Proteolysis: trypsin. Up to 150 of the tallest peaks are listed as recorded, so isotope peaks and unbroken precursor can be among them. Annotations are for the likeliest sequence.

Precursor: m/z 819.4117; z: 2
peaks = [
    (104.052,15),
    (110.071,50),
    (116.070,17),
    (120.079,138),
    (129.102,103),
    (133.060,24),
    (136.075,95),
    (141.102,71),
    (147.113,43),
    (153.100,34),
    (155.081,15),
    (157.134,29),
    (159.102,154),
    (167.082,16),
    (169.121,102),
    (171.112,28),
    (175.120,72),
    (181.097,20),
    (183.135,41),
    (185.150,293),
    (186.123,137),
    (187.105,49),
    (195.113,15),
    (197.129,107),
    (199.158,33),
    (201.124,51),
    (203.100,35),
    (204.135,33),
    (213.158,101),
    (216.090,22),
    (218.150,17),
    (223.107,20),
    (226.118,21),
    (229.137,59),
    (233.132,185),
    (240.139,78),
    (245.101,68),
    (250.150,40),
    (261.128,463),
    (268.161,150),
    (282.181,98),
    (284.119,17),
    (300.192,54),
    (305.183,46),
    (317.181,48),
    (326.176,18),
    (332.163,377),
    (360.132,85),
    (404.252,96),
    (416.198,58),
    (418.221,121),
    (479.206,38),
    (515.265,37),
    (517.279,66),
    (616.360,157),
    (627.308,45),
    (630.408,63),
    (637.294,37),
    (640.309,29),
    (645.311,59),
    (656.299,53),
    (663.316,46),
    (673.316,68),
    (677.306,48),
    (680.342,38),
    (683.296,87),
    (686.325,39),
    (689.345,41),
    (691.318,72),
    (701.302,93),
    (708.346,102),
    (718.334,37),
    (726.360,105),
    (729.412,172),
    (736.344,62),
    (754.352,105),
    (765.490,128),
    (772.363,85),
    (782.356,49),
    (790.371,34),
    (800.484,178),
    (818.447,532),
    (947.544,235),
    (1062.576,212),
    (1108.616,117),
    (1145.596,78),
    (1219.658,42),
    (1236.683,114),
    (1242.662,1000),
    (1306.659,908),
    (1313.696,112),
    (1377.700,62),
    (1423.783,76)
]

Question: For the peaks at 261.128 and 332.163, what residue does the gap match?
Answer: Taking the difference yields 71.035, in agreement with alanine (A), residue mass 71.037.

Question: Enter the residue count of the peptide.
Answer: It contains 14 residues.

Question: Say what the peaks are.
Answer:
mz,ion
175.120,y1
418.221,y3
517.279,y4
616.360,y5
800.484,y7
947.544,y8
1062.576,y9
1306.659,y11
1377.700,y12
689.345,y12++
261.128,b2
332.163,b3
1242.662,y11-CH4SO
645.311,y11-NH3++
1313.696,y12-CH4SO
680.342,y12-H2O++
197.129,b2-CH4SO
233.132,a2
282.181,int(LAP)
691.318,int(PM(ox)DFAI)
104.052,Imm-M
120.079,Imm-F

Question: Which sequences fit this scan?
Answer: {"M(ox)LAPM(ox)DFAIVVGWR": "99%"}

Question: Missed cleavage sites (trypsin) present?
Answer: Zero.